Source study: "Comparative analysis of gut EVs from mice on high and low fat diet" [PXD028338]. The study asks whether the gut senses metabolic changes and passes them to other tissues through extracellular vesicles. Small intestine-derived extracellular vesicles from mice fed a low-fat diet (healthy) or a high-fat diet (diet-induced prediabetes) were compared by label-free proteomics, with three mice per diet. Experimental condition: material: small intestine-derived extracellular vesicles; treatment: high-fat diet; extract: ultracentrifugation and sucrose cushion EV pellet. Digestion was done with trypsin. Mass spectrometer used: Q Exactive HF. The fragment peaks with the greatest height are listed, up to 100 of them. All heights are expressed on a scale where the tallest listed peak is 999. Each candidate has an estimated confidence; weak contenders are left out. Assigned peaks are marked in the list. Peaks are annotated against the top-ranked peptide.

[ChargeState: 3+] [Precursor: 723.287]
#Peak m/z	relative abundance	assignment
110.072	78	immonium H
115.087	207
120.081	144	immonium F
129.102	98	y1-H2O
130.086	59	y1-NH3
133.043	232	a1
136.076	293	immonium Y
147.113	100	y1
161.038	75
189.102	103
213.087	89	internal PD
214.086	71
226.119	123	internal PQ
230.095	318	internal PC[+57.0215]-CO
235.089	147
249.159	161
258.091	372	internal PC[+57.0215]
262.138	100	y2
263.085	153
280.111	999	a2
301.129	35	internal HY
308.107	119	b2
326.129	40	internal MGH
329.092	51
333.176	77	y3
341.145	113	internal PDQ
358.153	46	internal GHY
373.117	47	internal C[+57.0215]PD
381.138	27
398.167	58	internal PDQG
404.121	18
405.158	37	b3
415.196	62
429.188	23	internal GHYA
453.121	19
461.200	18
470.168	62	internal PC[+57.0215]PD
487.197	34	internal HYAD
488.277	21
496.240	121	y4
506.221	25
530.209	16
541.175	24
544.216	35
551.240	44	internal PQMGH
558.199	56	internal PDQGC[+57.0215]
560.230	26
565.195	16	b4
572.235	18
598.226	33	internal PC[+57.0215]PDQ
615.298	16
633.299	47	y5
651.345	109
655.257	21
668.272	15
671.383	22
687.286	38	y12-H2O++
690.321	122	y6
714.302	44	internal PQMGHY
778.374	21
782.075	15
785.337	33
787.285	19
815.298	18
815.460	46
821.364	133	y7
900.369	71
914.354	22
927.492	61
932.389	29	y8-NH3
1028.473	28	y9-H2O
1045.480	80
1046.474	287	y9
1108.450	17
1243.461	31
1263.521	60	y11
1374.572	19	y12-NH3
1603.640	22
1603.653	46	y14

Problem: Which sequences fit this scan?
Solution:
1. C[+57.0215]FPC[+57.0215]PDQGC[+57.0215]PQMGHYADK	very high, 99%